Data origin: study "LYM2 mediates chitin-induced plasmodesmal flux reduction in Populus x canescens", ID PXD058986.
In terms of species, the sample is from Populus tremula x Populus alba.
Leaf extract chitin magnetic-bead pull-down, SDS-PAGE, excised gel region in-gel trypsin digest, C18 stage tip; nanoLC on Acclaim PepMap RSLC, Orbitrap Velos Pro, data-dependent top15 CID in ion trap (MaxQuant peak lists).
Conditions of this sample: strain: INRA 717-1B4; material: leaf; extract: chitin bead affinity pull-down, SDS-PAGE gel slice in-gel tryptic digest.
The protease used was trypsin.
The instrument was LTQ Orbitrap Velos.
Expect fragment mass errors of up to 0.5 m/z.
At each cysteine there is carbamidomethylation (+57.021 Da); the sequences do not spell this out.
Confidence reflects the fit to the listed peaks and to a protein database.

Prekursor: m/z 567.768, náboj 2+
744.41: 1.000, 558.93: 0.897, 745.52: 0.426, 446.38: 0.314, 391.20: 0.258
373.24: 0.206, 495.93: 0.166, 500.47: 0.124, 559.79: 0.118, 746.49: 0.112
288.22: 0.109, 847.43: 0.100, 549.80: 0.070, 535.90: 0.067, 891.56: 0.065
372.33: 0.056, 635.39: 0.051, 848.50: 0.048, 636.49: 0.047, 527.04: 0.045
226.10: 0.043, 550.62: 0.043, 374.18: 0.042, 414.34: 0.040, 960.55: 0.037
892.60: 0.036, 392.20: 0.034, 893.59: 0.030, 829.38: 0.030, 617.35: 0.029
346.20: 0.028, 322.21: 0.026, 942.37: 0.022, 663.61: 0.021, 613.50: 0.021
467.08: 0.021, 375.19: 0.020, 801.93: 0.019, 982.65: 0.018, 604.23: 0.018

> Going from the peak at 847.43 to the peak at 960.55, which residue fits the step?
With a residue mass of 113.08, leucine or isoleucine (L/I) matches the gap of 113.12.

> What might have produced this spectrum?
GSVM[Oxidation]PM[Oxidation]PDIR - almost certain

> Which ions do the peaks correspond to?
288.22  y2
500.47  y4
744.41  y6
891.56  y7
446.38  y7^2
495.93  y8^2
391.20  b4
635.39  b6
847.43  b8
960.55  b9
226.10  b3-H2O
373.24  b4-H2O
617.35  b6-H2O
829.38  b8-H2O
942.37  b9-H2O
558.93  prec-H2O^2
374.18  b4-H2O M+1
392.20  b4 M+1
745.52  y6 M+1
848.50  b8 M+1
892.60  y7 M+1